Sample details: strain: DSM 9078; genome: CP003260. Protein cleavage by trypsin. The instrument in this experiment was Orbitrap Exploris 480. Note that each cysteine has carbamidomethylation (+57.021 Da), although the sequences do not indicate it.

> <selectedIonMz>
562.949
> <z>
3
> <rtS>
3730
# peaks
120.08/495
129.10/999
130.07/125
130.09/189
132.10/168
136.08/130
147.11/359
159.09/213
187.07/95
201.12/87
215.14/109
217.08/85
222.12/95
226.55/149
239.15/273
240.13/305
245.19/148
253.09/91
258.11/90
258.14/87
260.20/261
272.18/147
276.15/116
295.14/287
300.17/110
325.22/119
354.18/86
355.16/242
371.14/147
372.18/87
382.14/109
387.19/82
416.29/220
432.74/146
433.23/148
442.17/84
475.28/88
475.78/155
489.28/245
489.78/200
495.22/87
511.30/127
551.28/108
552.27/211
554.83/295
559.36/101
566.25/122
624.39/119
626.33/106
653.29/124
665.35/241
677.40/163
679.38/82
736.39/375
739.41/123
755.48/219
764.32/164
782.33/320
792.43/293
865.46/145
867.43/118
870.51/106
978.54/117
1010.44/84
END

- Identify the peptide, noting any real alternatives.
  IEDHASELDNFGVLK [99%]

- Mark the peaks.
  {"Imm-F": 120.08, "y1-H2O": 129.10, "y1-NH3": 130.09, "y1": 147.11, "a2": 215.14, "y2": 260.20, "int EDH": 382.14, "y4": 416.29, "b4": 495.22, "b5": 566.25, "b6": 653.29, "y12^2": 665.35, "y6": 677.40, "b7-H2O": 764.32, "b7": 782.33, "y7": 792.43, "b9": 1010.44}

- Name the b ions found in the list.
  b4, b5, b6, b7 and b9.